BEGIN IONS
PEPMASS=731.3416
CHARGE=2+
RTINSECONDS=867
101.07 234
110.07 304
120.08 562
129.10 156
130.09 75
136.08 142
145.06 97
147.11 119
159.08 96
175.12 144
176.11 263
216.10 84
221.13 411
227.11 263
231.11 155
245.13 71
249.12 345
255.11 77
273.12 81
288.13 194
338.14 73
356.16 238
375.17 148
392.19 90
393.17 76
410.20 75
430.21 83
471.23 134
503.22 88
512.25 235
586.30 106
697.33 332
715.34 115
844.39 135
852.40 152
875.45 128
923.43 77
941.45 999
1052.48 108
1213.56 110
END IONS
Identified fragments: 101.07 imm. Q, 110.07 imm. H, 120.08 imm. F, 145.06 internal GS, 159.08 internal TG, 216.10 internal SQ, 221.13 a2, 227.11 y2, 231.11 b2-H2O, 249.12 b2, 255.11 internal GSQ-H2O, 273.12 internal GSQ, 288.13 b3-H2O, 338.14 y3-H2O, 356.16 y3, 375.17 b4-H2O, 393.17 b4, 430.21 internal QPFG, 471.23 y9^2, 503.22 b5-H2O, 512.25 y5, 586.30 internal PFGQGV, 697.33 y7, 844.39 y8, 923.43 y9-H2O, 941.45 y9, 1052.48 y10-NH3, 1213.56 y12
Best hit: FTGSQPFGQGVEHA (confidence 99%)
Modifications: none
Molecular formula: C65H92N18O21
Monoisotopic mass: 1460.6684 Da
Error: +0.1 ppm
Neutral mass: 1460.669 Da
Peptide ends: one end was not made by the enzyme

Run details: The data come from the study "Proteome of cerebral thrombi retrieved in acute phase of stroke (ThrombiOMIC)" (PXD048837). The sample was sourced from Homo sapiens. The sample: material: cerebral thrombus; clinical group: acute ischemic stroke with large vessel occlusion; treatment: mechanical thrombectomy; extract: gel portion 130-40 kDa, in-gel tryptic digest. The digest was prepared with trypsin. Fragmentation was carried out by HCD, with Q Exactive as the instrument.